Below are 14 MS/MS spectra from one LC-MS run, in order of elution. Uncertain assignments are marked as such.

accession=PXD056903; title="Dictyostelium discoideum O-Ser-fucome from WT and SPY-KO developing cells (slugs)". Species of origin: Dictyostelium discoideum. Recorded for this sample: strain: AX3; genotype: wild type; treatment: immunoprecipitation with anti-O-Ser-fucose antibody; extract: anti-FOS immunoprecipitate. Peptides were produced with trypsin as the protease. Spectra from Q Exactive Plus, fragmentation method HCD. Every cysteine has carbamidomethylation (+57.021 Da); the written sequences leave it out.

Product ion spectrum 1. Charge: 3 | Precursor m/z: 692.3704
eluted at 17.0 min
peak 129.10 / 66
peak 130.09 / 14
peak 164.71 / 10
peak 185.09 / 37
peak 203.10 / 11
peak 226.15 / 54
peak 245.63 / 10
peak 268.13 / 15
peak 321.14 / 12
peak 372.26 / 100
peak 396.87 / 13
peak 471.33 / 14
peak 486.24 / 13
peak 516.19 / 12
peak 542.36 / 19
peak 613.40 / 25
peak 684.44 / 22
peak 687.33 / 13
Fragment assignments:
y1-H2O 129.10
y1-NH3 130.09
int(TT-H2O) 185.09
int(TT) 203.10
int(PK) 226.15
y3 372.26
y4 471.33
b4 486.24
y5 542.36
y6 613.40
y7 684.44
b13-H2O(2+) 687.33
Assignment: KDQNPTTTTTTTTAAAVPKK
Match probability: 0.90
Theoretical neutral mass: 2074.0906 Da; Mass error: -0.6 ppm

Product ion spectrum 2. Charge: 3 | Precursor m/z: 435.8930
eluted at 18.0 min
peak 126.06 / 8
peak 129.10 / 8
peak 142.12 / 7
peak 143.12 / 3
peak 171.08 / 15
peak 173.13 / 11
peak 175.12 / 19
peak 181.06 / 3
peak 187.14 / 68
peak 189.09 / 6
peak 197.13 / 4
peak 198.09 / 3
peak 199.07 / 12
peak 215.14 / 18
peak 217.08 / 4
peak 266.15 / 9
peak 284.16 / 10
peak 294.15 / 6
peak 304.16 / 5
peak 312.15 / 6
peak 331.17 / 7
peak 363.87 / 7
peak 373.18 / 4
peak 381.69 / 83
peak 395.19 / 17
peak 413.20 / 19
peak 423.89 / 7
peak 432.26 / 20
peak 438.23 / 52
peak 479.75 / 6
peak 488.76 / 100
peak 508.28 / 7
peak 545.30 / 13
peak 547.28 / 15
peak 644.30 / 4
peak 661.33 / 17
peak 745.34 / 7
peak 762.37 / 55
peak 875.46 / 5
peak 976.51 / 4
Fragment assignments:
y1 175.12
int(IT-CO) 187.14
a2 189.09
int(IT-H2O) 197.13
b2-H2O 199.07
int(IT) 215.14
b2 217.08
y2 304.16
b3-H2O 312.15
y5(2+) 331.17
y9(3+) 363.87
y6-NH3(2+) 373.18
y6(2+) 381.69
b4-H2O 413.20
y3 432.26
y7(2+) 438.23
y8-H2O(2+) 479.75
y8(2+) 488.76
y9(2+) 545.30
y4 547.28
y5-NH3 644.30
y5 661.33
y6-NH3 745.34
y6 762.37
y7 875.46
y8 976.51
Assignment: ESITITNDKER
Match probability: 0.99
Theoretical neutral mass: 1304.6572 Da; Mass error: -0.0 ppm

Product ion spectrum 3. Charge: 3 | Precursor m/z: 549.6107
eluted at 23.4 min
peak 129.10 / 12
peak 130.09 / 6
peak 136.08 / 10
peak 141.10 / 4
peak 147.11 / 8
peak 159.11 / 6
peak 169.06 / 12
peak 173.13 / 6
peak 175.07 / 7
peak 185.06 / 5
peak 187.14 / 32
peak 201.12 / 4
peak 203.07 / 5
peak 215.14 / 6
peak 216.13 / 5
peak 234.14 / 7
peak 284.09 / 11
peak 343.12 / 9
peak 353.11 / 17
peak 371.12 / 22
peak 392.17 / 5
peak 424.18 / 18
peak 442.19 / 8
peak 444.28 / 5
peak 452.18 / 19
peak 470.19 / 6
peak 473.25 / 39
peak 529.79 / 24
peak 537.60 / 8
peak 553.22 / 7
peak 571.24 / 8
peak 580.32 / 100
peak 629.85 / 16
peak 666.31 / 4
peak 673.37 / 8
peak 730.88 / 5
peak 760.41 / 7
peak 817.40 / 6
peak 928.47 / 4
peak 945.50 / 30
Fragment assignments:
y1-H2O 129.10
y1-NH3 130.09
y1 147.11
b2-H2O 169.06
int(VT-CO) 173.13
int(DS-CO) 175.07
int(DS-H2O) 185.06
int(TI-CO) 187.14
int(VT) 201.12
int(DS) 203.07
int(TI) 215.14
y2-H2O 216.13
y2 234.14
b3-H2O 284.09
b4-H2O 371.12
y4 444.28
b5-H2O 470.19
y8(2+) 473.25
y9(2+) 529.79
b6-H2O 571.24
y10(2+) 580.32
y11(2+) 629.85
y12(2+) 673.37
y13(2+) 730.88
y6 760.41
y8-NH3 928.47
y8 945.50
Assignment: EGDSVTIGQCRPLSK
Match probability: 0.99
Theoretical neutral mass: 1645.8094 Da; Mass error: +0.5 ppm

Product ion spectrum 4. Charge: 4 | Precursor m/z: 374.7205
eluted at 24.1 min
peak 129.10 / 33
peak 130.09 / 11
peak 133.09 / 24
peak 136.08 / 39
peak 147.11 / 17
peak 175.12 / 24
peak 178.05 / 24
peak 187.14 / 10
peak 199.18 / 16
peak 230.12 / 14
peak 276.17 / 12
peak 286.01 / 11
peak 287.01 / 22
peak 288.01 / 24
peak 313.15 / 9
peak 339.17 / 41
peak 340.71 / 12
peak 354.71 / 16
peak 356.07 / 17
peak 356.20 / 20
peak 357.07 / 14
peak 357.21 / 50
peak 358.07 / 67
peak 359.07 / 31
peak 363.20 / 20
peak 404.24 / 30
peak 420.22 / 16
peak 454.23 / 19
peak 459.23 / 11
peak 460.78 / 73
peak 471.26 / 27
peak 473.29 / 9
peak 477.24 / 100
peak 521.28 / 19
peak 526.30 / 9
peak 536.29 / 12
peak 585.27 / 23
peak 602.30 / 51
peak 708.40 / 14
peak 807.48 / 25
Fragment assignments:
y1 175.12
y5-H2O(2+) 230.12
y2 276.17
b6(2+) 354.71
y3 363.20
b7(2+) 404.24
y4 420.22
y5-H2O 459.23
b8(2+) 460.78
y5 477.24
b6 708.40
b7 807.48
Assignment: KSIHEIVLVGGSTR
Match probability: 0.99
Theoretical neutral mass: 1494.8518 Da; Mass error: +0.7 ppm

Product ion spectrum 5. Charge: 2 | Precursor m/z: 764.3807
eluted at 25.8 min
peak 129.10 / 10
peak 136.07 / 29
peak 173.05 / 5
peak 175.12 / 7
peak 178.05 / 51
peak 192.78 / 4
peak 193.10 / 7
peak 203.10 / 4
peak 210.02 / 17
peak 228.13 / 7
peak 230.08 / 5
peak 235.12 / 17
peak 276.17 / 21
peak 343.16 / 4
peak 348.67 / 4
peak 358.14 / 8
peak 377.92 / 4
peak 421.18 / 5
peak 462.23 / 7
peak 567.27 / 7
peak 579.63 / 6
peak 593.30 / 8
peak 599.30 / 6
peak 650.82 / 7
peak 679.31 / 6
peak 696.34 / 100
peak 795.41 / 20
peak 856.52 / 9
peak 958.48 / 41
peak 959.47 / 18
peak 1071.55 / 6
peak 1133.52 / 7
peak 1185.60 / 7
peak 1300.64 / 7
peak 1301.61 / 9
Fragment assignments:
imm(Y) 136.07
int(DG) 173.05
y1 175.12
b3 228.13
int(DGG) 230.08
int(PH) 235.12
y2 276.17
b4 343.16
int(PHGE) 421.18
y4 462.23
y11(2+) 593.30
y5 599.30
y12(2+) 650.82
y6-NH3 679.31
y6 696.34
y7 795.41
y8 958.48
y9 1071.55
y11 1185.60
y12 1300.64
Assignment: GAVDGGIYVPHGETR
Match probability: 0.99
Theoretical neutral mass: 1526.7478 Da; Mass error: -0.6 ppm

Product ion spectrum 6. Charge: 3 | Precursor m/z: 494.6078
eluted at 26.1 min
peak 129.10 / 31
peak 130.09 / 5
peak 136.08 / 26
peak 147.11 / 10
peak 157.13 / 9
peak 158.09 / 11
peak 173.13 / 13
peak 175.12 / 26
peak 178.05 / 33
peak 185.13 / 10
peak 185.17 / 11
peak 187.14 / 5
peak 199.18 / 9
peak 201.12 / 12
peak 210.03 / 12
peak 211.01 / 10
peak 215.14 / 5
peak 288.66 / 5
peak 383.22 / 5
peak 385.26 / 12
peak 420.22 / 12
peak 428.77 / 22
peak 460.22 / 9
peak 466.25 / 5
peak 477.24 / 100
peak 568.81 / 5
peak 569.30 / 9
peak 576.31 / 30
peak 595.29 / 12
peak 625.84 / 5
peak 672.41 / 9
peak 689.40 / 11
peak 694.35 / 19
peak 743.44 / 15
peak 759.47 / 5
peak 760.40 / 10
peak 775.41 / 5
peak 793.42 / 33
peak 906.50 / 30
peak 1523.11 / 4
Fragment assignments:
y1-NH3 158.09
y1 175.12
y6(2+) 288.66
y4 420.22
b4 466.25
y5 477.24
y11-NH3(2+) 568.81
y6 576.31
b5 595.29
y7 689.40
b6 694.35
b7-H2O 775.41
b7 793.42
b8 906.50
Assignment: SQIHEVVLVGGSTR
Match probability: 0.99
Theoretical neutral mass: 1480.7998 Da; Mass error: +1.2 ppm

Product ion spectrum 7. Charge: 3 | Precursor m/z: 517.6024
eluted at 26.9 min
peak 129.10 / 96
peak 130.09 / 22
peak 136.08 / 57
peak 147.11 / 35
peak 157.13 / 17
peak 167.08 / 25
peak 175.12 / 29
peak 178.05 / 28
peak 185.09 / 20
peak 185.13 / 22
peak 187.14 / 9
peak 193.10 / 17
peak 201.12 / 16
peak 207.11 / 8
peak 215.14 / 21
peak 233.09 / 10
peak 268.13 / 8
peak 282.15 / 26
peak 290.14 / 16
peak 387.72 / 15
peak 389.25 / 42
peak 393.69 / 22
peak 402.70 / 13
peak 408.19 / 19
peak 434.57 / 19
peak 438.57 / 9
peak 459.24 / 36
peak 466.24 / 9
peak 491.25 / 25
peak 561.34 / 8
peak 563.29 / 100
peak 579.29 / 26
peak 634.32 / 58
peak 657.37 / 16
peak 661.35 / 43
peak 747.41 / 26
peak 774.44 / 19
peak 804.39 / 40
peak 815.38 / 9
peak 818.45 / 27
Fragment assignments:
y1-H2O 129.10
y1-NH3 130.09
y1 147.11
y5(2+) 282.15
b7-H2O(2+) 393.69
b7(2+) 402.70
b8(2+) 459.24
y4 466.24
y5 563.29
y6 634.32
y7 747.41
b7 804.39
y8 818.45
Assignment: M(+15.99)NKELTALAPSTMK
Match probability: 0.65
Other possibilities: MNKELTSLAPSTMK, 0.25

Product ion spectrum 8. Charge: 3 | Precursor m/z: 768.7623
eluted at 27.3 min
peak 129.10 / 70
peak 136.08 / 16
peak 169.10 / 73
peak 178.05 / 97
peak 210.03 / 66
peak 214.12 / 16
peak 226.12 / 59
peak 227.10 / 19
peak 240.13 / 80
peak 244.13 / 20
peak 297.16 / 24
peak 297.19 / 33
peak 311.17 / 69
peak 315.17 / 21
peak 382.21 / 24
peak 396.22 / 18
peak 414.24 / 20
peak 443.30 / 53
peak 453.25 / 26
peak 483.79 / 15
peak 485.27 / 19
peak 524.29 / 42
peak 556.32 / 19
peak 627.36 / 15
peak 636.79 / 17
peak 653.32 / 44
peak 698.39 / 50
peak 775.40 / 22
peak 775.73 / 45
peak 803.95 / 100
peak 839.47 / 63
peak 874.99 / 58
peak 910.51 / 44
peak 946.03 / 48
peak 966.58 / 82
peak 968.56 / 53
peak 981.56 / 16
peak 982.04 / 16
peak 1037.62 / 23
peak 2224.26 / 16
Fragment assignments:
a2 129.10
int(AP) 169.10
int(AAA) 214.12
b3-H2O 226.12
int(AAP) 240.13
b3 244.13
int(AAAP) 311.17
int(GSVA) 315.17
int(PAAAA) 382.21
b5-H2O 396.22
b5 414.24
y4 443.30
int(PAAAAA) 453.25
y11(2+) 483.79
b6 485.27
b7 556.32
b8 627.36
b9 698.39
y19(2+) 803.95
y20(2+) 839.47
y21(2+) 874.99
y22(2+) 910.51
y23(2+) 946.03
y11 966.58
y24(2+) 981.56
y12 1037.62
Assignment: VGSVAAAAAPAAATSAAPAAAAAAPAKK
Match probability: 0.90
Theoretical neutral mass: 2303.2597 Da; Mass error: +2.3 ppm

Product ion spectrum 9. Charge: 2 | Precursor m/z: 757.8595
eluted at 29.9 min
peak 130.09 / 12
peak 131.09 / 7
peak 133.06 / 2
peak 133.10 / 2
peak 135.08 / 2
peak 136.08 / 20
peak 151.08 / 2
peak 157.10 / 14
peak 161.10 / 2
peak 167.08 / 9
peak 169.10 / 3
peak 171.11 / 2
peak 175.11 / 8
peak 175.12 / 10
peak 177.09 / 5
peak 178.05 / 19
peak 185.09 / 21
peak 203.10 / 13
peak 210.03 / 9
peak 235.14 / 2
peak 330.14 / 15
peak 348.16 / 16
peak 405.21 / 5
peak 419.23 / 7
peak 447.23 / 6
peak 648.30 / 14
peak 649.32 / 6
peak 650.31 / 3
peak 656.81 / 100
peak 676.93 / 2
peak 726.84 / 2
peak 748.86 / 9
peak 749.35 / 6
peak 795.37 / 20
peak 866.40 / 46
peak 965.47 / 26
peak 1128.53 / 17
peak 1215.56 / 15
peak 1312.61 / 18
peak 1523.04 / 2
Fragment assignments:
imm(Y) 136.08
int(VA) 171.11
a2 175.11
y1 175.12
b2-H2O 185.09
b2 203.10
int(PSY-H2O) 330.14
int(PSY) 348.16
y3 405.21
int(PSYV) 447.23
y5 648.30
b6 649.32
y11(2+) 656.81
parent-H2O(2+) 748.86
parent-NH3(2+) 749.35
y6 795.37
y7 866.40
y8 965.47
y9 1128.53
y10 1215.56
y11 1312.61
Assignment: TTPSYVAFNETER
Match probability: 0.99
Theoretical neutral mass: 1513.7049 Da; Mass error: -0.3 ppm

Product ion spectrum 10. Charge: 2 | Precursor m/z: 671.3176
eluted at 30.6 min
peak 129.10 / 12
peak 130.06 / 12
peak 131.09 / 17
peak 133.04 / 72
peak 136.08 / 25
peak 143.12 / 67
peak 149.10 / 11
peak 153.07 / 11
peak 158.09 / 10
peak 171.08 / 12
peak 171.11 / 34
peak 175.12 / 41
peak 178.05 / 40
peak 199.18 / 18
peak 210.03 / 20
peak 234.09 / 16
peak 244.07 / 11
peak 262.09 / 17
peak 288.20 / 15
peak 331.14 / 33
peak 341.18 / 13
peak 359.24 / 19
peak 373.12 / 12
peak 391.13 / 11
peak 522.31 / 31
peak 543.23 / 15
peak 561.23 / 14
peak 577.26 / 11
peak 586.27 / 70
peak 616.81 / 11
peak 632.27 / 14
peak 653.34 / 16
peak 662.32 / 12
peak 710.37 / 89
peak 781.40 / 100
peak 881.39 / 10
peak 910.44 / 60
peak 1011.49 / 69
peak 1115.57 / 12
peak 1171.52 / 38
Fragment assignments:
imm(C(cam)) 133.04
imm(Y) 136.08
a2 143.12
y1-NH3 158.09
b2 171.11
y1 175.12
int(CT-CO) 234.09
int(CT-H2O) 244.07
int(CT) 262.09
y2 288.20
b3 331.14
y3 359.24
int(CTE-H2O) 373.12
int(CTE) 391.13
y4 522.31
b5-H2O 543.23
b5 561.23
y10-H2O(2+) 577.26
y10(2+) 586.27
b6 632.27
y5 653.34
parent-H2O(2+) 662.32
y6 710.37
y7 781.40
y8 910.44
y9 1011.49
y10 1171.52
Assignment: AVCTEAGMYALR
Match probability: 0.99
Theoretical neutral mass: 1340.6217 Da; Mass error: -0.8 ppm

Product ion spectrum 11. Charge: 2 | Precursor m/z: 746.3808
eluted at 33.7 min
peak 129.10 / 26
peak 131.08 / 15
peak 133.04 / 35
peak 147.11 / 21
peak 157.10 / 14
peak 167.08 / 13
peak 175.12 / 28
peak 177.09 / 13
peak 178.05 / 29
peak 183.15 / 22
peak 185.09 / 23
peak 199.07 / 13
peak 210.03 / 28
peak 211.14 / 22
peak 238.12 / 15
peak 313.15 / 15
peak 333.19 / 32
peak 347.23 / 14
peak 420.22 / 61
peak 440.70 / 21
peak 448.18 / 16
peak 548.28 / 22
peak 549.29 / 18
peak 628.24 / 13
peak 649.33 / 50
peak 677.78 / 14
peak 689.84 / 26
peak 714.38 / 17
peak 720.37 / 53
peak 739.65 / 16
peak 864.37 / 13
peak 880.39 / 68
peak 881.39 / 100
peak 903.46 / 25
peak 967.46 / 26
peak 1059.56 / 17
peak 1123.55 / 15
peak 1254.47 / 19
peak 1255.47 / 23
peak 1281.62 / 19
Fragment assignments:
y1-H2O 129.10
y1 147.11
a2 183.15
b2 211.14
y3 347.23
y14(2+) 689.84
parent-CH4SO(2+) 714.38
y9-CH4SO 903.46
y9 967.46
y11-CH4SO 1059.56
y11 1123.55
y13 1281.62
Assignment: LPSAGVGDM(+15.99)VMATVK
Match probability: 0.45
Other possibilities: LPSAGVGDMVM(+15.99)ATVK, 0.40

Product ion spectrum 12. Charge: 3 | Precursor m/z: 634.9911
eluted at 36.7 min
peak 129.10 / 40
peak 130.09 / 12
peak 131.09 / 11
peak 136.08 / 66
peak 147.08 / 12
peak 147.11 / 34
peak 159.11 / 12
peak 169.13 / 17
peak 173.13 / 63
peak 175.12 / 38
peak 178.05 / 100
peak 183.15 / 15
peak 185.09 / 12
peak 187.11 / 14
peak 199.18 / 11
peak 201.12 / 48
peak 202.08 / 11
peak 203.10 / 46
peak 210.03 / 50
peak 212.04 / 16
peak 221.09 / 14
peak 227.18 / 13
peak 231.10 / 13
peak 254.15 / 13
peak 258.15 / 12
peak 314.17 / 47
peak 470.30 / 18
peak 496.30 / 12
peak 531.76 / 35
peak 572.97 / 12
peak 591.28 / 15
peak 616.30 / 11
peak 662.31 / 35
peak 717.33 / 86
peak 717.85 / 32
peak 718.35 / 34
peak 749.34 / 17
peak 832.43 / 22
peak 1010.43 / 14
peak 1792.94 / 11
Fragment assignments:
y1-H2O 129.10
y1-NH3 130.09
y1 147.11
a2 159.11
b2 187.11
y2-NH3 201.12
int(PVG) 254.15
y3-NH3 258.15
b5 470.30
y6 591.28
y7 662.31
y15(2+) 717.33
y8 749.34
y10 1010.43
Assignment: VSLGLPVGAVM(+15.99)NSADNSGAK
Match probability: 0.90
Theoretical neutral mass: 1901.9517 Da; Mass error: -0.1 ppm

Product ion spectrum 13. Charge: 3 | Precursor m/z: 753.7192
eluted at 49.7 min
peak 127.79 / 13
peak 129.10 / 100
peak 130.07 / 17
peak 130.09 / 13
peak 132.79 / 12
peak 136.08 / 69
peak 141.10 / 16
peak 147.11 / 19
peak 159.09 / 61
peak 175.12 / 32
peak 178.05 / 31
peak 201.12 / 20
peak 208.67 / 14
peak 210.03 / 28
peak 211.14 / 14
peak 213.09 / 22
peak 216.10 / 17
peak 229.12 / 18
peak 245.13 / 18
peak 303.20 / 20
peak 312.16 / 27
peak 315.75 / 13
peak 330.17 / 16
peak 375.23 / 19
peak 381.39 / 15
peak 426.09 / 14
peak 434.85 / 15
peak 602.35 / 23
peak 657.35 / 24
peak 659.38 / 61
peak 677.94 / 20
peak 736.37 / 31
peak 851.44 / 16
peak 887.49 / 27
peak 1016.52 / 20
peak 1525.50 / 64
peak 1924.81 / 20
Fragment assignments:
y1-H2O 129.10
y1-NH3 130.09
y1 147.11
imm(W) 159.09
b2-H2O 213.09
y3 303.20
b3-H2O 312.16
b3 330.17
y6 602.35
b6 657.35
y7 659.38
y16(2+) 851.44
y9 887.49
y10 1016.52
Assignment: ETVVEVPTTTWEDIGGLEGVK
Match probability: 0.90
Theoretical neutral mass: 2258.1318 Da; Mass error: +1.8 ppm

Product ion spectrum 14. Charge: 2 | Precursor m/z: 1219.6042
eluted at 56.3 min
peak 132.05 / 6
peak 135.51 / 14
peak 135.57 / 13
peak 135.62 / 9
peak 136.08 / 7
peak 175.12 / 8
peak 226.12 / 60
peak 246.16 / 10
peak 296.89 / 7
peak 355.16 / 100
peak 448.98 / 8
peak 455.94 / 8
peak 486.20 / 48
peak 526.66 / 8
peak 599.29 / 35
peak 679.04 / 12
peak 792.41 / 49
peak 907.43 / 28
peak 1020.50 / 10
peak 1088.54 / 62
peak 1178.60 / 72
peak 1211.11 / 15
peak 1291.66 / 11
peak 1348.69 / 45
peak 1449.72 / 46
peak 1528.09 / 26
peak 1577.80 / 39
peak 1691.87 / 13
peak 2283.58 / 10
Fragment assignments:
imm(Y) 136.08
y1 175.12
int(PQ) 226.12
y2 246.16
int(PQE) 355.16
int(PQEM) 486.20
b5-H2O 599.29
y7 792.41
y8 907.43
y9 1020.50
y20(2+) 1088.54
y11 1178.60
parent-NH3(2+) 1211.11
y12 1291.66
y13 1348.69
y14 1449.72
y15 1577.80
Assignment: VYPQEMIQTGISAIDTMNSIAR
Match probability: 0.99
Theoretical neutral mass: 2437.1981 Da; Mass error: -1.8 ppm